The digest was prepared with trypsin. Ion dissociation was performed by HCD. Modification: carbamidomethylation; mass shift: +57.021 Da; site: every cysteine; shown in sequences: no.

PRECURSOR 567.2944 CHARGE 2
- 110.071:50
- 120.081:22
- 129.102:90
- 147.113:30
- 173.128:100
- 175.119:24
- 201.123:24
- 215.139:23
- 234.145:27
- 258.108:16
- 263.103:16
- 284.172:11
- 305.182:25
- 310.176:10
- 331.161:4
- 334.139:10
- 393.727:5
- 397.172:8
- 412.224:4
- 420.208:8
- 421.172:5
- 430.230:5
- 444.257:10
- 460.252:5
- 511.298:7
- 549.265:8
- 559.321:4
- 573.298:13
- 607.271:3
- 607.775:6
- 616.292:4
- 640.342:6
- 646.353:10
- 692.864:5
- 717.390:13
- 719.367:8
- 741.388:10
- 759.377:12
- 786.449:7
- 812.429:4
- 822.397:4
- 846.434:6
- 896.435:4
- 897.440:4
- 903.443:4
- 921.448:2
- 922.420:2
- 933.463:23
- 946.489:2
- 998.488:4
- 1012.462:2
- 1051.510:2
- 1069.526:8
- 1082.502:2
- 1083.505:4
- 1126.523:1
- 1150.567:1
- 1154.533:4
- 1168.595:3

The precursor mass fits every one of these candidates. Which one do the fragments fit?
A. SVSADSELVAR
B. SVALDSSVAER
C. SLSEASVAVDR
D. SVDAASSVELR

Final answer: C, SLSEASVAVDR.

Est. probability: 99%
Annotated peaks:
  173.128 a_2
  175.119 y_1
  201.123 b_2
  460.252 y_4
  559.321 y_5
  646.353 y_6
  717.390 y_7
  846.434 y_8
  933.463 y_9